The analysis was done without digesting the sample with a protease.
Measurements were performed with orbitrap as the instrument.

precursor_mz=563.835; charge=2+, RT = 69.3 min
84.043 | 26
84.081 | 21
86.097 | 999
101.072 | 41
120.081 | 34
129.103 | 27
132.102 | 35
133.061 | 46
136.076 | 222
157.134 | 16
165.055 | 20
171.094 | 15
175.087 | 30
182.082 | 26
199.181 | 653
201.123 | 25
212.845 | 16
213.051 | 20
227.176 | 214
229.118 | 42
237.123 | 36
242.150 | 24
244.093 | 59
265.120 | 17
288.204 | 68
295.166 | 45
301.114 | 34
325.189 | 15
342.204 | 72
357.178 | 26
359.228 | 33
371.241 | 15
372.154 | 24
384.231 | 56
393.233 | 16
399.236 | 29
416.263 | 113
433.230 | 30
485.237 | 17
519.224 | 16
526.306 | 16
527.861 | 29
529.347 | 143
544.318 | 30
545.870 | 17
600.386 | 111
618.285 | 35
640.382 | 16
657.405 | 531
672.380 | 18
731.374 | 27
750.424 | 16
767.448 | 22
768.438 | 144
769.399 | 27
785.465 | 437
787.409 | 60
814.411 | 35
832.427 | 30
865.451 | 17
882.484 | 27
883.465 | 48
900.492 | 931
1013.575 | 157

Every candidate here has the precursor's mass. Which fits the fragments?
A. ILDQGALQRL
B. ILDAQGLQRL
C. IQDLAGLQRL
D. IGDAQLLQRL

Chosen: A (ILDQGALQRL). The b and y ions that match come to 12 for A, 10 for B, 8 for C and 7 for D.

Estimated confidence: very high
Marked peaks: immonium L/I 86.097 | y8 900.492 | a2 199.181 | y6 657.405 | y7 785.465 | b2 227.176 | y9 1013.575 | y7-NH3 768.438 | y4 529.347 | y3 416.263 | y5 600.386 | b3 342.204 | y2 288.204 | internal DQ 244.093 | y8-NH3 883.465 | internal LD 229.118 | immonium Q 101.072 | y1 132.102 | internal DQG 301.114 | y3-NH3 399.236 | y8-H2O 882.484 | internal LDQ 357.178 | immonium Q-NH3 84.043 | internal LD-CO 201.123 | internal LQ 242.150 | internal DQGA 372.154 | y6-NH3 640.382 | y7^2+ 393.233